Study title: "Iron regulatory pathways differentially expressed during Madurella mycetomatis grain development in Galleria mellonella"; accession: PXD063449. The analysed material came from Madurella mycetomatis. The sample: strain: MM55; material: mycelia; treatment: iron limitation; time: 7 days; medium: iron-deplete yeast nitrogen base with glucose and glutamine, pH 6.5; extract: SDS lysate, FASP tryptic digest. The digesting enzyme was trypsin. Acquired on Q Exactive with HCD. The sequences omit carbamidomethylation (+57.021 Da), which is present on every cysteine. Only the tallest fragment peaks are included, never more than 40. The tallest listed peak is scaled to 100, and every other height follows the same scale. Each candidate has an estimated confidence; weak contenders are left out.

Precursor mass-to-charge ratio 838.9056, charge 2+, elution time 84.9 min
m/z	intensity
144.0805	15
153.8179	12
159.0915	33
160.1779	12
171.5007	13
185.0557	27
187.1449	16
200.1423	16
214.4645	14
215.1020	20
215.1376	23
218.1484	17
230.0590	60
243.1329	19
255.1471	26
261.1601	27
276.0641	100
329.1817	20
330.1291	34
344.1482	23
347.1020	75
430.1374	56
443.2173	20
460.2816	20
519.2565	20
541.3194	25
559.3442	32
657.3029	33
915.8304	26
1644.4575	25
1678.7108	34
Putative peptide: CDATIDDVIDVLEAK, probability 90%
Molecular formula: C70H117N17O28S; Share of listed intensity explained: 40%; Bonds covered: 5 of 14; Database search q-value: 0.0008; Species: Madurella mycetomatis; Observed mass: 1675.797 Da; Stretches of unproven order: C1-D2, T4-D10, L12-E13, A14-K15
Identified fragments:
mz,ion
218.1484,y(2)
276.0641,b(2)
329.1817,y(3)-H2O
330.1291,int. DDV
347.1020,b(3)
430.1374,b(4)-H2O
460.2816,y(4)
559.3442,y(5)